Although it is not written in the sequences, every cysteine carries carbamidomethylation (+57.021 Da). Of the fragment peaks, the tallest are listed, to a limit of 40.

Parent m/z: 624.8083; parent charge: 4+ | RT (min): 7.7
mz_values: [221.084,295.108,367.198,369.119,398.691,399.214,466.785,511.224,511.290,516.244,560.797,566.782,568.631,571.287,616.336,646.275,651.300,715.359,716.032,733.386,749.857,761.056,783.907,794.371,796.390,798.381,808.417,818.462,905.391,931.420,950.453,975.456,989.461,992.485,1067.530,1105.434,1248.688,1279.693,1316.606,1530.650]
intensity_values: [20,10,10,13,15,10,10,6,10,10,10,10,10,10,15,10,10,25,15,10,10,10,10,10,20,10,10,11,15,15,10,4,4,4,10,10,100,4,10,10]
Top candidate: SQHTTTHHTDAVLSLAHNQNQR
Estimated confidence: high
Mods: none
Theoretical neutral mass: 2495.2014 Da
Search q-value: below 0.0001
Residues the ladder does not order: S1-Q2, H3-H7, D10-A11, S14-A16, H17-R22
Assigned peaks: 796.390 y6, 398.691 y6++, 1067.530 y9, 1279.693 y11, 733.386 y13++, 783.907 y14++, 568.631 y15+++, 761.056 y20+++, 516.244 b9++, 1316.606 b12, 715.359 b13++, 399.214 y3-H2O, 749.857 b14-H2O++

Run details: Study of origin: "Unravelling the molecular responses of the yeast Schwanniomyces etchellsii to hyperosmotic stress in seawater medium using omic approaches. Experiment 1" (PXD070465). Sample conditions: organism: Schwanniomyces etchellsii; strain: CECT 11406; material: yeast cells. Digestion protease: trypsin. Instrument used: TripleTOF 6600+.